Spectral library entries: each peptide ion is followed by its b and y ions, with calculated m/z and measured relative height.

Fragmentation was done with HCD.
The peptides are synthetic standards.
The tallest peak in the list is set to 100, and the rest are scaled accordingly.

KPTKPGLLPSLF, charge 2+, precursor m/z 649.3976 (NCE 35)
> 166.09(59) "y1"
> 226.15(27) "b2"
> 279.17(61) "y2"
> 327.20(33) "b3"
> 361.73(4) "b7²⁺"
> 366.20(9) "y3"
> 418.27(13) "b8²⁺"
> 455.30(23) "b4"
> 463.26(88) "y4"
> 466.80(7) "b9²⁺"
> 510.32(38) "b10²⁺"
> 552.35(2) "b5"
> 566.86(11) "b11²⁺"
> 576.34(14) "y5"
> 585.35(3) "y11²⁺"
> 689.42(3) "y6"
> 722.46(20) "b7"
> 835.54(100) "b8"
> 843.50(13) "y8"
> 971.59(3) "y9"
> 1019.62(24) "b10"
> 1072.64(7) "y10"
> 1132.71(7) "b11"
> 1169.69(13) "y11"

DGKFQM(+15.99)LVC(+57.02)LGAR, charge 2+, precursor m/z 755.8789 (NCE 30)
> 175.12(47) "y1"
> 301.15(40) "b3"
> 303.18(53) "y3"
> 416.26(20) "y4"
> 448.22(80) "b4"
> 576.29(100) "y5"
> 669.85(40) "y11²⁺"
> 675.36(87) "y6"
> 698.37(87) "y12²⁺"
> 788.44(73) "y7"
> 935.47(93) "b8"
> 1063.54(93) "y9"
> 1210.61(87) "y10"

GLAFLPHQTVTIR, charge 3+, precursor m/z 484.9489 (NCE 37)
> 171.11(52) "b2"
> 175.12(22) "y1"
> 242.15(14) "b3"
> 288.20(4) "y2"
> 389.25(11) "y3"
> 427.75(95) "y7²⁺"
> 432.74(26) "b8²⁺"
> 476.27(58) "y8²⁺"
> 488.32(11) "y4"
> 532.81(4) "y9²⁺"
> 589.37(54) "y5"
> 641.87(2) "y11²⁺"
> 717.43(100) "y6"
> 854.48(31) "y7"
> 951.54(74) "y8"
> 1064.62(4) "y9"

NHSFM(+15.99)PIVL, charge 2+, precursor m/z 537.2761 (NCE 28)
> 132.10(20) "y1"
> 231.17(32) "y2"
> 252.11(4) "b2"
> 317.13(26) "b5²⁺"
> 339.14(3) "b3"
> 365.65(11) "b6²⁺"
> 422.19(14) "b7²⁺"
> 441.31(6) "y4"
> 471.73(6) "b8²⁺"
> 486.21(7) "b4"
> 633.24(100) "b5"
> 843.38(43) "b7"
> 942.45(9) "b8"

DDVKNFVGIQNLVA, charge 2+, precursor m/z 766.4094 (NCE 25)
> 189.12(11) "y2"
> 231.06(1) "b2"
> 302.21(2) "y3"
> 330.13(3) "b3"
> 416.25(2) "y4"
> 458.22(2) "b4"
> 494.76(4) "b9²⁺"
> 544.31(12) "y5"
> 558.79(8) "b10²⁺"
> 572.27(3) "b5"
> 615.81(44) "b11²⁺"
> 672.35(100) "b12²⁺"
> 714.41(4) "y7"
> 719.34(7) "b6"
> 721.89(11) "b13²⁺"
> 813.48(3) "y8"
> 818.40(22) "b7"
> 875.43(5) "b8"
> 988.51(21) "b9"
> 1116.57(7) "b10"
> 1202.69(1) "y11"
> 1230.61(10) "b11"
> 1343.70(10) "b12"

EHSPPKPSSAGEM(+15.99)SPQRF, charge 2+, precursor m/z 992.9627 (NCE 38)
> 267.11(100) "b2"
> 322.19(4) "y2"
> 354.14(39) "b3"
> 547.30(26) "y4"
> 634.33(18) "y5"
> 655.30(11) "y12²⁺"
> 719.34(4) "y13²⁺"
> 767.87(5) "y14²⁺"
> 781.37(4) "y6"
> 816.40(36) "y15²⁺"
> 859.91(3) "y16²⁺"
> 967.43(5) "y8"
> 1038.47(5) "y9"
> 1125.50(3) "y10"
> 1212.53(5) "y11"
> 1309.58(38) "y12"
> 1437.68(5) "y13"
> 1534.73(5) "y14"
> 1631.78(3) "y15"

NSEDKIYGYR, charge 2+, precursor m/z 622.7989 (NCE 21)
> 175.12(38) "y1"
> 202.08(38) "b2"
> 331.12(19) "b3"
> 395.20(38) "y3"
> 446.15(44) "b4"
> 457.74(19) "y7²⁺"
> 522.26(50) "y8²⁺"
> 558.27(100) "y4"
> 565.78(81) "y9²⁺"
> 574.25(19) "b5"
> 671.35(81) "y5"
> 687.33(19) "b6"
> 799.45(62) "y6"
> 914.47(69) "y7"
> 1043.52(12) "y8"

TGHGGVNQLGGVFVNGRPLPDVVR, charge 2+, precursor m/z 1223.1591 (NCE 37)
> 175.12(56) "y1"
> 274.19(7) "y2"
> 296.14(22) "b3"
> 353.16(11) "b4"
> 373.26(100) "y3"
> 410.18(16) "b5"
> 488.28(3) "y4"
> 509.25(19) "b6"
> 585.34(17) "y5"
> 623.29(14) "b7"
> 698.42(2) "y6"
> 751.35(20) "b8"
> 795.47(40) "y7"
> 864.43(12) "b9"
> 912.02(2) "y17²⁺"
> 921.45(6) "b10"
> 978.48(7) "b11"
> 1008.59(5) "y9"
> 1037.03(5) "b21²⁺"
> 1047.08(3) "y20²⁺"
> 1075.60(11) "y21²⁺"
> 1077.54(9) "b12"
> 1086.57(3) "b22²⁺"
> 1136.10(8) "b23²⁺"
> 1144.12(7) "y22²⁺"
> 1224.61(5) "b13"
> 1323.68(4) "b14"
> 1368.77(3) "y12"
> 1650.85(4) "b17"

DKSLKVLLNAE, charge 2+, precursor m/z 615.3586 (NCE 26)
> 148.06(53) "y1"
> 219.10(93) "y2"
> 244.13(60) "b2"
> 331.16(17) "b3"
> 333.14(55) "y3"
> 444.25(36) "b4"
> 446.22(33) "y4"
> 449.29(11) "b8²⁺"
> 506.31(39) "b9²⁺"
> 541.83(93) "b10²⁺"
> 557.85(44) "y10²⁺"
> 559.31(23) "y5"
> 572.34(23) "b5"
> 658.38(9) "y6"
> 671.41(40) "b6"
> 784.49(56) "b7"
> 786.47(25) "y7"
> 897.58(84) "b8"
> 899.56(27) "y8"
> 986.59(100) "y9"
> 1011.62(62) "b9"
> 1082.66(21) "b10"

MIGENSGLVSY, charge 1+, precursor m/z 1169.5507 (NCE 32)
> 182.08(6) "y1"
> 245.13(69) "b2"
> 269.11(27) "y2"
> 302.15(47) "b3"
> 368.18(13) "y3"
> 431.20(56) "b4"
> 545.24(41) "b5"
> 625.32(7) "y6"
> 632.27(30) "b6"
> 689.29(100) "b7"
> 802.38(83) "b8"
> 901.44(24) "b9"

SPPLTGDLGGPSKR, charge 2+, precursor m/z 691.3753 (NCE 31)
> 175.12(15) "y1"
> 185.09(49) "b2"
> 282.14(20) "b3"
> 395.23(14) "b4"
> 443.74(1) "y9²⁺"
> 487.30(4) "y4"
> 494.26(8) "y10²⁺"
> 496.28(9) "b5"
> 544.32(6) "y5"
> 550.81(2) "y11²⁺"
> 553.30(4) "b6"
> 599.33(45) "y12²⁺"
> 601.34(17) "y6"
> 647.86(81) "y13²⁺"
> 668.33(6) "b7"
> 714.43(27) "y7"
> 781.41(3) "b8"
> 829.45(9) "y8"
> 886.47(36) "y9"
> 895.45(2) "b10"
> 987.52(42) "y10"
> 992.50(2) "b11"
> 1100.61(14) "y11"
> 1197.66(100) "y12"

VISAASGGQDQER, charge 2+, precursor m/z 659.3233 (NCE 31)
> 175.12(8) "y1"
> 213.16(30) "b2"
> 300.19(10) "b3"
> 304.16(3) "y2"
> 371.23(4) "b4"
> 432.22(14) "y3"
> 438.69(3) "y8²⁺"
> 442.27(2) "b5"
> 474.21(5) "y9²⁺"
> 547.25(7) "y4"
> 553.25(2) "y11²⁺"
> 609.79(1) "y12²⁺"
> 675.31(4) "y5"
> 732.33(14) "y6"
> 789.35(44) "y7"
> 876.38(74) "y8"
> 947.42(43) "y9"
> 1018.45(22) "y10"
> 1105.49(100) "y11"
> 1218.57(2) "y12"